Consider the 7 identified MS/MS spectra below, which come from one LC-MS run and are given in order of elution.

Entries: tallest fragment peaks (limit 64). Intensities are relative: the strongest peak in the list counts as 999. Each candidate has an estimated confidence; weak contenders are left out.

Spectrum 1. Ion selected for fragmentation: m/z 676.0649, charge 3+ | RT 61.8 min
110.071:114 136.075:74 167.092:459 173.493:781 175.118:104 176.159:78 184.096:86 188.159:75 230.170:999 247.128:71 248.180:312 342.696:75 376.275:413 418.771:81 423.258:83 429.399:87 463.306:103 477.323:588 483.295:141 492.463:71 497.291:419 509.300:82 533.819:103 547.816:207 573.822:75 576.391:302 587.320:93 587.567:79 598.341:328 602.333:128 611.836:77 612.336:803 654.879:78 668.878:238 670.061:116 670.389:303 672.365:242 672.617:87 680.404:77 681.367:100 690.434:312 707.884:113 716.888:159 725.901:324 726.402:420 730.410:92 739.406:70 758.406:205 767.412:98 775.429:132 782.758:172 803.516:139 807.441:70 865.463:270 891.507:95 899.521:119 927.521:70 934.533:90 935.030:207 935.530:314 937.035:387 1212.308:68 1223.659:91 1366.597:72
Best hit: [TMT6plex]-NK[TMT6plex]YETEINVTK[TMT6plex]
How sure: 99%
Competing matches: none close
Calculated mass: 2025.1715 Da
Explained intensity: 47%
Cleavages seen: 7 of 10
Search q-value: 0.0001
Assigned peaks: 230.170: tag ion; 612.336: b6++; 477.323: y2; 726.402: b8++ M+1; 497.291: b4++; 376.275: y1; 725.901: b8++; 690.434: y4; 670.389: precursor-NH3+++; 576.391: y3; 668.878: b7++; 547.816: b5++; 716.888: b8-H2O++; 803.516: y5; 775.429: b9++; 670.061: precursor-H2O+++; 1223.659: b6; 136.075: imm(Y)

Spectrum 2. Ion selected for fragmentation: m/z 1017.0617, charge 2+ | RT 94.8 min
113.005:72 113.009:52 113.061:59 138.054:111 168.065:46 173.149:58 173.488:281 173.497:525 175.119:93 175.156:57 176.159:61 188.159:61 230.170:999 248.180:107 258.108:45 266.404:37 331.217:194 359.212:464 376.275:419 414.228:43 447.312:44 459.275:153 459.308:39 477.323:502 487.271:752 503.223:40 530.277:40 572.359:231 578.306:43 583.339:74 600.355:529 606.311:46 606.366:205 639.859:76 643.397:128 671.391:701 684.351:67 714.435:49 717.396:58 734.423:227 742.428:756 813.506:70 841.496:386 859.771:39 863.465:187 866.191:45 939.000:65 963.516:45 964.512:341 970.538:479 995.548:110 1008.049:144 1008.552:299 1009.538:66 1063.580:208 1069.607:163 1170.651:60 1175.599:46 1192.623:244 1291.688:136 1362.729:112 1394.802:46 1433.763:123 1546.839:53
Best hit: [TMT6plex]-EQLAAVEVTEQETK[TMT6plex]
How sure: 99%
Competing matches: none close
Calculated mass: 2032.1094 Da
Explained intensity: 79%
Cleavages seen: 13 of 13
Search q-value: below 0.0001
Assigned peaks: 230.170: tag ion; 742.428: b5; 487.271: b2; 671.391: b4; 600.355: b3; 477.323: y2; 970.538: b7; 359.212: b1; 376.275: y1; 841.496: b6; 964.512: y6; 1008.552: precursor-NH3++; 1192.623: y8; 572.359: a3; 734.423: y4; 1063.580: y7; 606.366: y3; 331.217: a1; 863.465: y5; 1069.607: b8; 459.275: a2; 1008.049: precursor-H2O++; 1291.688: y9; 643.397: a4; 1433.763: y11; 1362.729: y10; 813.506: a6; 1170.651: b9; 1546.839: y12; 714.435: a5; 1175.599: y8-NH3; 258.108: int. EQ; 459.308: y2-H2O

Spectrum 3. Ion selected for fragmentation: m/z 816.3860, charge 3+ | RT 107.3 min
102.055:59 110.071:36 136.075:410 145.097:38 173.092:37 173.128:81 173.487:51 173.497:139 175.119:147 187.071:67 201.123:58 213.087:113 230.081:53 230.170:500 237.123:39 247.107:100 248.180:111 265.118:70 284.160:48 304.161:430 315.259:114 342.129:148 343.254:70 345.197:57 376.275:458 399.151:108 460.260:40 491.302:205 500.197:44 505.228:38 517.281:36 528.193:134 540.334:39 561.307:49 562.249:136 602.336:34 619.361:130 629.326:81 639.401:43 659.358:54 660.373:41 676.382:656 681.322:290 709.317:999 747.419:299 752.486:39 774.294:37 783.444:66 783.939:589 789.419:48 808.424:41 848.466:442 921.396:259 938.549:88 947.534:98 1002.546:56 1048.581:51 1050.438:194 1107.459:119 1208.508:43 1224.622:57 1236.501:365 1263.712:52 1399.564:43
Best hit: [TMT6plex]-DC[Carbamidomethyl]GFPDEGEYTVTAGQDK[TMT6plex]
How sure: 99%
Competing matches: none close
Calculated mass: 2446.1364 Da
Explained intensity: 72%
Cleavages seen: 16 of 17
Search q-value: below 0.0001
Assigned peaks: 709.317: b4; 676.382: y4; 230.170: tag ion; 376.275: y1; 848.466: y6; 136.075: imm(Y); 1236.501: b9; 747.419: y5; 681.322: a4; 921.396: b6; 491.302: y2; 1050.438: b7; 342.129: int. PDE; 562.249: b3; 528.193: int. PDEGE; 619.361: y3; 1107.459: b8; 213.087: int. PD; 399.151: int. PDEG; 247.107: int. YT-H2O; 947.534: y7; 173.128: int. TV-CO; 265.118: int. YT; 187.071: int. EG; 102.055: imm(E); 201.123: int. TV; 345.197: b1; 659.358: y4-NH3; 1048.581: y8; 1399.564: b10; 1208.508: a9; 237.123: int. YT-CO; 505.228: b2; 145.097: int. TA-CO; 173.092: int. TA; 602.336: y3-NH3

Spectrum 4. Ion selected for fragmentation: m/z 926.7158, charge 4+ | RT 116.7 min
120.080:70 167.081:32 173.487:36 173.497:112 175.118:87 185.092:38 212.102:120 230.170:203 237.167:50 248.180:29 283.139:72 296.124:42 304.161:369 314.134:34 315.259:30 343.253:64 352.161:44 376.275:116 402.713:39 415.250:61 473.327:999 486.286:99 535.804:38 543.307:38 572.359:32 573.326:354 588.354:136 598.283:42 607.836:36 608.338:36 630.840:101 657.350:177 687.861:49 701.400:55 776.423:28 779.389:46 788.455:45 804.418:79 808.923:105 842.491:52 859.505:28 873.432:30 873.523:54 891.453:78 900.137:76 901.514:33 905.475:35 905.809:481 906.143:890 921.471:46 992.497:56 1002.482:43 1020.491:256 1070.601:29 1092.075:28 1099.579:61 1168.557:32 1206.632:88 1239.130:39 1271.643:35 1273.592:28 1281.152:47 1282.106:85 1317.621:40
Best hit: [TMT6plex]-NAAGNFSEPSESTGAITARDEIDAPNASLDPK[TMT6plex]
How sure: 90%
Competing matches: none close
Calculated mass: 3702.8379 Da
Explained intensity: 44%
Cleavages seen: 14 of 31
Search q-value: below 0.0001
Assigned peaks: 473.327: y2; 1020.491: b8; 230.170: tag ion; 657.350: b5; 588.354: y3; 376.275: y1; 486.286: b3; 1282.106: b23++; 804.418: b6; 891.453: b7; 283.139: int. APN; 120.080: imm(F); 415.250: b2; 992.497: a8; 237.167: y2++; 1002.482: b8-H2O; 296.124: int. SEP-H2O; 598.283: int. PNASLD; 1317.621: b24++; 535.804: y8++; 543.307: b4; 314.134: int. SEP; 873.432: b7-H2O; 1070.601: y8; 859.505: y6; 1092.075: y19++; 1273.592: b23-NH3++; 776.423: a6

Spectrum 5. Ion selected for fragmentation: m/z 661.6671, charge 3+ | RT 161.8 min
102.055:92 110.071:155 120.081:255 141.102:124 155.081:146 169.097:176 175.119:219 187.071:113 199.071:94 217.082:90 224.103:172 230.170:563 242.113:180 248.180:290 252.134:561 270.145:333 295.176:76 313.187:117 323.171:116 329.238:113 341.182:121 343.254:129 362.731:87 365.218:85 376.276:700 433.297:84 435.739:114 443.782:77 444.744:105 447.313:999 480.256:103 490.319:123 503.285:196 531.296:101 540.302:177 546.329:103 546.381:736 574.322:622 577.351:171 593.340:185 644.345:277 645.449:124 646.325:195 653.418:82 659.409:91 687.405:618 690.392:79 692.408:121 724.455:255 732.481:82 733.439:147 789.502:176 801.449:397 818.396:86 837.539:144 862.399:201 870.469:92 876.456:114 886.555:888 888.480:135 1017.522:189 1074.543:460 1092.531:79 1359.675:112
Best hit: [TMT6plex]-ETADTDTAEQVIASFR
How sure: 90%
Competing matches: none close
Calculated mass: 1981.9796 Da
Explained intensity: 14%
Cleavages seen: 7 of 15
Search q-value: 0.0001
Protein: F-actin cross-linking protein (ACTN2, F1RHL9)
Protein's organism: Sus scrofa
Assigned peaks: 230.170: tag ion; 120.081: imm(F); 175.119: y1; 862.399: b6; 646.325: b4; 593.340: y5; 692.408: y6; 480.256: y4; 531.296: b3; 102.055: imm(E)
Probable second peptide in the scan: [TMT6plex]-VLPNAIVQSVGVSGGK[TMT6plex], 3+, precursor 661.74. Ions: 376.276: y1; 433.297: y2; 490.319: y3; 577.351: y4; 653.418: b4; 724.455: b5; 733.439: y6; 837.539: b6

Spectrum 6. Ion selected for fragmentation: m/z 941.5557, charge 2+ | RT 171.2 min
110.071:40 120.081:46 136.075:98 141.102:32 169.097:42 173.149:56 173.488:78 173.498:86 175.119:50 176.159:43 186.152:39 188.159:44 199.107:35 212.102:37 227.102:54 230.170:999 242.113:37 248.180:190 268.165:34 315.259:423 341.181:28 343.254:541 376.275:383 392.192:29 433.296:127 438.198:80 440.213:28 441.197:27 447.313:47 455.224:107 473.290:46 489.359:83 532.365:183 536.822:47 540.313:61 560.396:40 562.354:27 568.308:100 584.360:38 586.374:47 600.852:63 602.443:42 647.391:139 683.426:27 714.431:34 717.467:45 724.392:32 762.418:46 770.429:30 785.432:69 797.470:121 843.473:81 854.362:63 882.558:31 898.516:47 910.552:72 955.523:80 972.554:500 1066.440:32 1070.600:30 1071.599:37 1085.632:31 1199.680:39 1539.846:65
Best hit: [TMT6plex]-IPGSVNIPLDDVGK[TMT6plex]
How sure: 99%
Competing matches: none close
Calculated mass: 1881.0977 Da
Explained intensity: 66%
Cleavages seen: 10 of 13
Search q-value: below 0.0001
Protein: Sulfurtransferase (TSTD3, A0A4X1VIK4)
Protein's organism: Sus scrofa
Assigned peaks: 230.170: tag ion; 343.254: b1; 972.554: y7; 315.259: a1; 376.275: y1; 532.365: y3; 647.391: y4; 433.296: y2; 797.470: b6; 455.224: int. PGSVN; 568.308: int. PGSVNI; 955.523: y7-NH3; 910.552: b7; 1539.846: y13; 762.418: y5; 1199.680: y9; 584.360: b4; 242.113: int. PGS; 882.558: a7; 1085.632: y8; 770.429: y13++; 341.181: int. PGSV; 441.197: int. PLDD; 683.426: b5

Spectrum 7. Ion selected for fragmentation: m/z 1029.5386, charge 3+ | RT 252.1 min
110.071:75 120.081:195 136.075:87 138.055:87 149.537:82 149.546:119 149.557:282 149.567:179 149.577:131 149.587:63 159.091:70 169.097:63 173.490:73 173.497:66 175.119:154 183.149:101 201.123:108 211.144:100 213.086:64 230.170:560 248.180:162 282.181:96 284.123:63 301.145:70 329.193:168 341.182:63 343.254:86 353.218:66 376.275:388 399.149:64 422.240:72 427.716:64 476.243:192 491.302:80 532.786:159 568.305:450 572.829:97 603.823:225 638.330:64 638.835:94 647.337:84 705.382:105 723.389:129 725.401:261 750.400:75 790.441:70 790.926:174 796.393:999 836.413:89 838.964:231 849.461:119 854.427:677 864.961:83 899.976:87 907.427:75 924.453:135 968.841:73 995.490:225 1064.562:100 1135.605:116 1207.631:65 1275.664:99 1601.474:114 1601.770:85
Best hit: [TMT6plex]-ATFSSMPLAASISAVSLEVAQPGPSEGPR
How sure: 90%
Competing matches: none close
Calculated mass: 3085.5957 Da
Explained intensity: 42%
Cleavages seen: 9 of 28
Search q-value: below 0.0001
Assigned peaks: 796.393: y8; 854.427: b6; 230.170: tag ion; 995.490: y10; 120.081: imm(F); 329.193: y3; 175.119: y1; 924.453: y9; 723.389: b5; 1135.605: b9; 705.382: b5-H2O; 1064.562: b8; 1275.664: b11-H2O; 282.181: int. PLA; 836.413: b6-H2O; 907.427: y9-NH3; 353.218: int. PLAA; 284.123: int. EGP

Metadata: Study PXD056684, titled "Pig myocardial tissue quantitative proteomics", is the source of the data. Source organism: Sus scrofa domesticus. The sample: strain: Large White; material: myocardial tissue. The digest was prepared with trypsin. Measured on Orbitrap Fusion (HCD).